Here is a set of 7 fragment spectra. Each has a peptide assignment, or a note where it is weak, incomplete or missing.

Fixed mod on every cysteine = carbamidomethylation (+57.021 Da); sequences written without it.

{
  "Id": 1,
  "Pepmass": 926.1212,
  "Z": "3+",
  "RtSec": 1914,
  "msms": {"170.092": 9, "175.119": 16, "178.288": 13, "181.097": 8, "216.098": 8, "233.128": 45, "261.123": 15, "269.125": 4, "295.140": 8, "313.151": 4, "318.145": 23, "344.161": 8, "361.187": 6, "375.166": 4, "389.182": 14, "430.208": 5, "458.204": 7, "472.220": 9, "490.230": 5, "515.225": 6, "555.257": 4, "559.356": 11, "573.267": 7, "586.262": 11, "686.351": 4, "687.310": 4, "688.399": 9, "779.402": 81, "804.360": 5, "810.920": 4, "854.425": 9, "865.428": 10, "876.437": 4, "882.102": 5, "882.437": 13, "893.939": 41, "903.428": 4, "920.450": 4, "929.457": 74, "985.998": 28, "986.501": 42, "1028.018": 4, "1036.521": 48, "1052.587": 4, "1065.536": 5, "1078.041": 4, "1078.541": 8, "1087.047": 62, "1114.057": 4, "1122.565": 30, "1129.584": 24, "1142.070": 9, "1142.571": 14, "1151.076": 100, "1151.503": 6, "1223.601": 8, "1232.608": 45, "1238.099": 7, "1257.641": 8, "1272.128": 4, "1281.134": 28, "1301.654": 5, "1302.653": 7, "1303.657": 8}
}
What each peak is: 175.119 -> y(1), 559.356 -> y(5), 688.399 -> y(6), 1129.584 -> y(10), 1257.641 -> y(11), 779.402 -> y(14)(2+), 865.428 -> y(16)(2+), 893.939 -> y(17)(2+), 929.457 -> y(18)(2+), 985.998 -> y(19)(2+), 1036.521 -> y(20)(2+), 1087.047 -> y(21)(2+), 1122.565 -> y(22)(2+), 1151.076 -> y(23)(2+), 1232.608 -> y(24)(2+), 1281.134 -> y(25)(2+), 854.425 -> y(25)(3+), 216.098 -> b(3), 313.151 -> b(4), 1028.018 -> y(20)-17(2+), 1078.041 -> y(21)-18(2+), 1078.541 -> y(21)-17(2+), 1114.057 -> y(22)-17(2+), 1142.070 -> y(23)-18(2+), 1142.571 -> y(23)-17(2+), 1223.601 -> y(24)-18(2+), 1272.128 -> y(25)-18(2+), 295.140 -> b(4)-18, 458.204 -> b(5)-18, 515.225 -> b(6)-18, 586.262 -> b(7)-18, 687.310 -> b(8)-18, 920.450 -> precursor-17(3+), 233.128 -> internal-PY-28, 261.123 -> internal-PY, 318.145 -> internal-PYG, 389.182 -> internal-PYGA, 490.230 -> internal-PYGAT, 986.501 -> y(19)(2+) M+1
Suggested sequence: GGTPYGATTIAGGDGSRQPSQEELSIAR (firm, 99%)
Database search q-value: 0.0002 | Measured neutral mass: 2775.342 Da

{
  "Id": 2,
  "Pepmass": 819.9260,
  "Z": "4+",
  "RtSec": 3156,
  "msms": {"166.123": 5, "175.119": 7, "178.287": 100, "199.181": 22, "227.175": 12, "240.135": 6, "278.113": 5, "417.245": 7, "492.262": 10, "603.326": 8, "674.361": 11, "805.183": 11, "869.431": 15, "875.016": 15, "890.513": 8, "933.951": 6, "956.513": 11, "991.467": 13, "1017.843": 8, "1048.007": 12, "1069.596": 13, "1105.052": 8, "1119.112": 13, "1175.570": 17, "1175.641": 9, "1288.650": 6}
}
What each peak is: 175.119 -> y(1), 417.245 -> y(3), 603.326 -> y(4), 674.361 -> y(5), 1175.570 -> y(10), 1288.650 -> y(11), 869.431 -> y(15)(2+), 933.951 -> y(16)(2+), 991.467 -> y(17)(2+), 1048.007 -> y(18)(2+), 227.175 -> b(2), 956.513 -> b(8), 1069.596 -> b(9), 199.181 -> a(2)
Suggested sequence: LLLEKPDM[+15.9949]LLLDEPTNHLDAESVAWLER (good, 90%)
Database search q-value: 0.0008 | Source protein: Energy-dependent translational throttle protein EttA (ettA, P0A9W4) | Protein's organism: Escherichia coli | Measured neutral mass: 3275.675 Da

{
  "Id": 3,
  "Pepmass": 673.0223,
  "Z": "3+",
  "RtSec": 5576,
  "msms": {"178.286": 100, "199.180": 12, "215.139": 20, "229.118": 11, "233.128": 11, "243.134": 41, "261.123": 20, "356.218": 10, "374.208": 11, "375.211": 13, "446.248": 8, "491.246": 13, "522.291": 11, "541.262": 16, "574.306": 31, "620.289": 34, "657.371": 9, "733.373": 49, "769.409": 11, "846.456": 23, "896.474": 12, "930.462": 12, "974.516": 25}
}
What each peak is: 491.246 -> y(4), 620.289 -> y(5), 733.373 -> y(6), 846.456 -> y(7), 974.516 -> y(9), 243.134 -> b(2), 356.218 -> b(3), 896.474 -> b(8), 522.291 -> b(5)-18, 215.139 -> a(2), 541.262 -> internal-PSLQD
Suggested sequence: LELPSLQDFGALLEEQSK (good, 90%)
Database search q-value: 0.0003 | Source protein: Pyruvate dehydrogenase E1 component (aceE, P0AFG9) | Protein's organism: Escherichia coli | Measured neutral mass: 2016.045 Da

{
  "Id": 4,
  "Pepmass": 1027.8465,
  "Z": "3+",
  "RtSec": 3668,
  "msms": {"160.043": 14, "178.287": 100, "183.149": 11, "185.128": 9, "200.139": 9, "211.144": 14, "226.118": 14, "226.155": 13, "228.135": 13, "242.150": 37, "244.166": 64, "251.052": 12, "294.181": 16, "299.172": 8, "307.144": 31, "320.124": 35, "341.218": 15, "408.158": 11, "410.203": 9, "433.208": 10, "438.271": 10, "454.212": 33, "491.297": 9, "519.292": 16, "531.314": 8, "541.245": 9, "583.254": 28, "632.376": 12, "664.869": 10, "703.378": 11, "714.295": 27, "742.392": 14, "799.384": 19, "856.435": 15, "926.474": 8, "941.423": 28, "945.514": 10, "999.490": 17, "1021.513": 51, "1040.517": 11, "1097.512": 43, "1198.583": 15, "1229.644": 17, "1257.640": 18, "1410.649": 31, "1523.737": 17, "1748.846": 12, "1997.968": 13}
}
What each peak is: 307.144 -> y(2), 454.212 -> y(3), 583.254 -> y(4), 714.295 -> y(5), 941.423 -> y(7), 1097.512 -> y(9), 1410.649 -> y(12), 1523.737 -> y(13), 1748.846 -> y(16), 1021.513 -> y(19)(2+), 242.150 -> b(2), 341.218 -> b(3), 742.392 -> b(8), 856.435 -> b(9), 1040.517 -> b(11), 185.128 -> internal-AL, 200.139 -> internal-QV-28, 226.118 -> internal-GPA, 228.135 -> internal-QV, 294.181 -> internal-PPV, 299.172 -> internal-QVA, 408.158 -> internal-MEF, 519.292 -> internal-PPVGPA
Suggested sequence: LQVAAGMANPSPPVGPALGQQGVNIMEFCK (good, 90%)
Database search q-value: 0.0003 | Source protein: Large ribosomal subunit protein uL11 (rplK, P0A7J9) | Protein's organism: Escherichia coli | Measured neutral mass: 3080.518 Da

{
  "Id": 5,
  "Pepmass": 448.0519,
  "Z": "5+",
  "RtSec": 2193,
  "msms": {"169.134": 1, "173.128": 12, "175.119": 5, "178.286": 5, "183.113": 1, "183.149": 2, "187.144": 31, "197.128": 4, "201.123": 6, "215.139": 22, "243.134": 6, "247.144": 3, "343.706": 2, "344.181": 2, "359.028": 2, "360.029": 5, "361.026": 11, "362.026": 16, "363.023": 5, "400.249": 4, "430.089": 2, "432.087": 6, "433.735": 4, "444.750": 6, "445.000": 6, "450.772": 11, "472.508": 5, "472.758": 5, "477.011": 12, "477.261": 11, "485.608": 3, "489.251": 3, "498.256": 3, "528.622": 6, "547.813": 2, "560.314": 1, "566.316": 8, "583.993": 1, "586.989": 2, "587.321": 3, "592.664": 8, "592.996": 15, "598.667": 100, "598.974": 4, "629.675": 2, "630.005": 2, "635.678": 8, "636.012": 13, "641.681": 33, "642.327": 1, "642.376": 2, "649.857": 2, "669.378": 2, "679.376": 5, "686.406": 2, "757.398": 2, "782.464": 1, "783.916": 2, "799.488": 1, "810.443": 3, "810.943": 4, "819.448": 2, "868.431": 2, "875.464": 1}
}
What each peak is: 175.119 -> y(1), 686.406 -> y(6), 343.706 -> y(6)(2+), 799.488 -> y(7), 400.249 -> y(7)(2+), 450.772 -> y(8)(2+), 547.813 -> y(10)(2+), 649.857 -> y(12)(2+), 485.608 -> y(13)(3+), 528.622 -> y(14)(3+), 566.316 -> y(15)(3+), 598.667 -> y(16)(3+), 641.681 -> y(17)(3+), 679.376 -> y(18)(3+), 201.123 -> b(2), 636.012 -> b(18)(3+), 669.378 -> y(6)-17, 782.464 -> y(7)-17, 783.916 -> y(14)-17(2+), 183.113 -> b(2)-18, 173.128 -> a(2), 187.144 -> internal-TL-28, 197.128 -> internal-TL-18, 215.139 -> internal-TL, 243.134 -> internal-LE, 344.181 -> internal-TLE
Suggested sequence: VTLEPLERGFGHTLGNALRR (firm, 99%)
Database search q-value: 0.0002 | Source protein: DNA-directed RNA polymerase subunit alpha (rpoA, P0A7Z6) | Protein's organism: Escherichia coli | Measured neutral mass: 2235.223 Da

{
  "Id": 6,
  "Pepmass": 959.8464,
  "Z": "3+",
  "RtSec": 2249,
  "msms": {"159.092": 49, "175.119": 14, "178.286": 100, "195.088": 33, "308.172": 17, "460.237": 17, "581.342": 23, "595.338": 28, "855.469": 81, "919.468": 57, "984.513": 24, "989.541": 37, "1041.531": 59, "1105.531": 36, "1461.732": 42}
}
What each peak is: 175.119 -> y(1), 919.468 -> y(8), 460.237 -> y(8)(2+), 1105.531 -> y(10), 195.088 -> b(2), 308.172 -> b(3), 595.338 -> b(12)(2+), 855.469 -> y(8)-64, 984.513 -> y(9)-64, 1041.531 -> y(10)-64
Suggested sequence: GHIINKGEAIGVIAAQSIGEPGTQLTM[+15.9949]R (tentative, 60%)
Measured neutral mass: 2876.517 Da

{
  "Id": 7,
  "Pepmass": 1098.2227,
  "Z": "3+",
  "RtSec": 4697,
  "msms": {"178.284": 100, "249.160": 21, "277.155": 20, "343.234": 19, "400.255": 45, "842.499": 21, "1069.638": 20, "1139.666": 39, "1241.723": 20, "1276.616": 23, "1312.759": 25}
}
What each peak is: 343.234 -> y(3), 400.255 -> y(4), 842.499 -> y(8), 1139.666 -> y(11)
Suggested sequence: GVSFFNSVGGNVVAQVTGM[+15.9949]GDNPSLSELIGPVK (tentative, 60%)
Measured neutral mass: 3291.646 Da

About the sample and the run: Material from Escherichia coli was analysed. The study develops and validates false-discovery-rate estimation for protein-protein interactions identified by crosslinking mass spectrometry in E. coli. In this dataset, complexes affinity-purified from E. coli K12 strains with endogenously SPA-tagged RpoB, NusG or YacL were crosslinked with the photoactivatable crosslinker sulfo-SDA. Crosslinked peptides were separated by size exclusion and acquired per fraction in duplicate injections to map the binding site of YacL on RNA polymerase. Proteins were cut into peptides with trypsin. Analysis was carried out on Orbitrap Fusion Lumos.